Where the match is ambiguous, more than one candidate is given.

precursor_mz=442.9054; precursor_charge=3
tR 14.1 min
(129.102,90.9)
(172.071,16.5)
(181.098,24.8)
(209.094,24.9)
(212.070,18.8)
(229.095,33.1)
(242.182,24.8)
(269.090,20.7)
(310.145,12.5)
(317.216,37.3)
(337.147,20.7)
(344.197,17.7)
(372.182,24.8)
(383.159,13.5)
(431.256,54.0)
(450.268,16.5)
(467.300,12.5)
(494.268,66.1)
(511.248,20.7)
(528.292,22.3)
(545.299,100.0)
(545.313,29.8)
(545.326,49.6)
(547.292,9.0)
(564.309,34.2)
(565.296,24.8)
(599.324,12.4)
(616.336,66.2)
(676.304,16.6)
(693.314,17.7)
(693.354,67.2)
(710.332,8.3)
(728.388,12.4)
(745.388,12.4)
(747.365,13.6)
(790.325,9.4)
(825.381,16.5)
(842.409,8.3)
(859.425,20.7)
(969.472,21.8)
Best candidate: EPIKNEANNGLK
How sure: confident
Elemental formula: C56H95N17O20; Calculated monoisotopic mass: 1325.6939 Da; Cleavages seen: 8 of 11; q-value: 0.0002; Source protein: Peptidyl-prolyl cis-trans isomerase B (ppiB, P23869); Location: 66-77; Species: Escherichia coli
Peaks accounted for:
129.102	y1-H2O
172.071	NG internal
209.094	b2-H2O
242.182	y2-H2O
317.216	y3
372.182	KNE internal
431.256	y4
450.268	b4-H2O
494.268	y9^2+
545.299	y5
564.309	b5-H2O
565.296	b5-NH3
599.324	y11^2+
616.336	y6
693.354	b6-H2O
745.388	y7
842.409	y8-NH3
859.425	y8

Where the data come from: A mycobacterial DNA-binding protein with a long lysine-rich intrinsically disordered region was analysed for post-translational modifications by limited trypsin proteolysis. The native mycobacterial protein was compared with a recombinant version expressed in E. coli, which lacked the lysine methylation. Cleavage enzyme: trypsin. Recorded on TripleTOF 5600.